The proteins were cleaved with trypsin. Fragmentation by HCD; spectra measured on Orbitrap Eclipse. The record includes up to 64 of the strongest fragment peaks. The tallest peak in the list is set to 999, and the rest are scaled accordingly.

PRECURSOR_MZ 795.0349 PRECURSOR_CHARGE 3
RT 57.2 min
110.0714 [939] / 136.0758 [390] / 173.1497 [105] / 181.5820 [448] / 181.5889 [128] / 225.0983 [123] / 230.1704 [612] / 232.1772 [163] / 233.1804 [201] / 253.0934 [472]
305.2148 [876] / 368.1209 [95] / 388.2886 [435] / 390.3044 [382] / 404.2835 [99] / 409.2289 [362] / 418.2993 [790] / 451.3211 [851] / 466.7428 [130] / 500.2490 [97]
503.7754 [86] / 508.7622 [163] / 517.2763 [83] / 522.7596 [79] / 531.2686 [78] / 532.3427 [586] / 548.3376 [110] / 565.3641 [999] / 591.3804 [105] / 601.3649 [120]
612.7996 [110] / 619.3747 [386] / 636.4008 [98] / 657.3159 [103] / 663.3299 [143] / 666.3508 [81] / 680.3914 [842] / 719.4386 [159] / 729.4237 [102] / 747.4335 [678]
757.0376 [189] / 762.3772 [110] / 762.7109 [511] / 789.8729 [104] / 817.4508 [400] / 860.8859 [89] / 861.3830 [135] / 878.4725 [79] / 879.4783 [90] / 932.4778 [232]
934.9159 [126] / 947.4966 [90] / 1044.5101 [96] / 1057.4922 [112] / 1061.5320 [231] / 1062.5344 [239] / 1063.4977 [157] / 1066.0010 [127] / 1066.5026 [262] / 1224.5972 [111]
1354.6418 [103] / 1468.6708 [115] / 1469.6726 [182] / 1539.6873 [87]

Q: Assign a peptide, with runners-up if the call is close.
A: [TMTpro]-INSQMS[Phospho]NYEDHDNK[TMTpro]
Match confidence: confident, 98%

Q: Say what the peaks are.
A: 451.3211 [y1] | 565.3641 [y2] | 680.3914 [y3] | 817.4508 [y4] | 409.2289 [y4 2+] | 932.4778 [y5] | 466.7428 [y5 2+] | 531.2686 [y6 2+] | 612.7996 [y7 2+] | 418.2993 [b1] | 532.3427 [b2] | 619.3747 [b3] | 747.4335 [b4] | 878.4725 [b5] | 548.3376 [y2-NH3] | 601.3649 [b3-H2O] | 729.4237 [b4-H2O] | 947.4966 [b6-H3PO4] | 1468.6708 [b10-H3PO4] | 860.8859 [b12-H3PO4 2+] | 390.3044 [a1] | 591.3804 [a3] | 719.4386 [a4] | 762.3772 [precursor-H3PO4 3+] | 225.0983 [int. DH-CO] | 253.0934 [int. DH] | 368.1209 [int. DHD] | 110.0714 [Imm-H] | 136.0758 [Imm-Y] | 305.2148 [intact tag] | 861.3830 [b12-H3PO4 2+ isotope] | 1469.6726 [b10-H3PO4 isotope]

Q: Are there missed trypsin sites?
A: Missed sites: 0.

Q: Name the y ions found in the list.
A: y1, y2, y3, y4, y5, y6 and y7.

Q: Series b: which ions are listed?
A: b1, b2, b3, b4 and b5.